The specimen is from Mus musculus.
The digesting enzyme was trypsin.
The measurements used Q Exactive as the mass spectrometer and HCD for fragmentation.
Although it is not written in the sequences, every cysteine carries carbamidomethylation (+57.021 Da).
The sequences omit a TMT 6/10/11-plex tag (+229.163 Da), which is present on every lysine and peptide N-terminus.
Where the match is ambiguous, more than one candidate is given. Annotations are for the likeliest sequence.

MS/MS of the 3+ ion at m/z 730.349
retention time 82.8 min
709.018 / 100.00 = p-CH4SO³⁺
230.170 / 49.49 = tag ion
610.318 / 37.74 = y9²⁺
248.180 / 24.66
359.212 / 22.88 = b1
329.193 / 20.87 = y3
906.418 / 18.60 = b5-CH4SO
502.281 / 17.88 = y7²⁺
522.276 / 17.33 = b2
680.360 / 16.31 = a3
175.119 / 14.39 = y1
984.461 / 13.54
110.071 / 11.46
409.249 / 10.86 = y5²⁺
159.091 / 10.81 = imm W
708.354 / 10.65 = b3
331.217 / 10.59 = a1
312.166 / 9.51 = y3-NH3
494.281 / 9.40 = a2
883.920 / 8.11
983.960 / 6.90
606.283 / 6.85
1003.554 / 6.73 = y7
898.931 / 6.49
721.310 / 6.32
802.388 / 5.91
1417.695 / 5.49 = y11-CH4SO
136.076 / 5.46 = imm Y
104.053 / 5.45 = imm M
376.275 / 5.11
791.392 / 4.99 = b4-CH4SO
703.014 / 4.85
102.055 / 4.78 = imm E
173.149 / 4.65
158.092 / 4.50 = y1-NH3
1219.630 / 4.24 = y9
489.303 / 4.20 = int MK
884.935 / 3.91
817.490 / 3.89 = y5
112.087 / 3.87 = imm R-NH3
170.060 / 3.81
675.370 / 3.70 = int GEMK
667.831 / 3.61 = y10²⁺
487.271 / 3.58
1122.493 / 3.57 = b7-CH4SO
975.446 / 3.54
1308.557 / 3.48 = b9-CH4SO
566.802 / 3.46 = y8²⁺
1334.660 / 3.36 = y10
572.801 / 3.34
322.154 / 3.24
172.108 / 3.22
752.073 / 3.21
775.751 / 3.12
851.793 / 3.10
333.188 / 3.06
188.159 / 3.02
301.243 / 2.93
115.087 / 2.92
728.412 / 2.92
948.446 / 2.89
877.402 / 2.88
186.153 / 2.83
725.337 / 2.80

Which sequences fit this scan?
EYWM(+15.99)DSEGEMKPGR [very high]

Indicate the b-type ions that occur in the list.
b1, b2 and b3.

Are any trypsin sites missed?
Zero.